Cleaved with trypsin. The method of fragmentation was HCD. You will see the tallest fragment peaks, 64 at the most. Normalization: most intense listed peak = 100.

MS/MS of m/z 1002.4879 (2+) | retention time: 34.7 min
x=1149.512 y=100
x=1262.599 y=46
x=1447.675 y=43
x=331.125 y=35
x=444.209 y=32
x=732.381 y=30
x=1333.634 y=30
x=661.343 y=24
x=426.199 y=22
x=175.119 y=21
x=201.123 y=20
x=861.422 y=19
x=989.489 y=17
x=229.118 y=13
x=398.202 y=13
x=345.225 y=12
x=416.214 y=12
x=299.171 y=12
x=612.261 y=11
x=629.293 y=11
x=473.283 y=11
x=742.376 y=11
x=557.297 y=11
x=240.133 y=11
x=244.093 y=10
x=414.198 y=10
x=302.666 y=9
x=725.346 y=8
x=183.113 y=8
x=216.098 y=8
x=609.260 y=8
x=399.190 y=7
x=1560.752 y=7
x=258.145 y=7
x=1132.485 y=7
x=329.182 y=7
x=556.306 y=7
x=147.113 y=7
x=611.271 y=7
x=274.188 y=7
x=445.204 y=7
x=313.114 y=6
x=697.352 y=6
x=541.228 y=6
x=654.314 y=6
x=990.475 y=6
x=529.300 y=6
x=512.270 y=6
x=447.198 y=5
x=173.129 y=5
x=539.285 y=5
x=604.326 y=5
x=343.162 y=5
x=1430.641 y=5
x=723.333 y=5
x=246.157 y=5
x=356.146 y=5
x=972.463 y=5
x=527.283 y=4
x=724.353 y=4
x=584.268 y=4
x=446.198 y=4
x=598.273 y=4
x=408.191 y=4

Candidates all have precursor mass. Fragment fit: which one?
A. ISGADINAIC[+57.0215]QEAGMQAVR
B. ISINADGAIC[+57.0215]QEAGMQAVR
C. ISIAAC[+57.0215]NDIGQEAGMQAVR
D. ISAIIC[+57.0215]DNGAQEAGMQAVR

A, ISGADINAIC[+57.0215]QEAGMQAVR.

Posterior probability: 0.99
Annotated peaks:
175.12: y1
274.19: y2
345.23: y3
473.28: y4
604.33: y5
661.34: y6
732.38: y7
861.42: y8
989.49: y9
1149.51: y10
1262.60: y11
1333.63: y12
1447.68: y13
724.35: y13++
1560.75: y14
201.12: b2
258.15: b3
329.18: b4
444.21: b5
557.30: b6
742.38: b8
972.46: y9-NH3
1132.49: y10-NH3
1430.64: y13-NH3
183.11: b2-H2O
240.13: b3-H2O
426.20: b5-H2O
539.29: b6-H2O
654.31: b7-NH3
725.35: b8-NH3
173.13: a2
416.21: a5
529.30: a6
216.10: SGA internal
229.12: DI internal
244.09: GAD internal
299.17: INA internal
331.13: SGAD internal
343.16: DIN internal
414.20: ADIN internal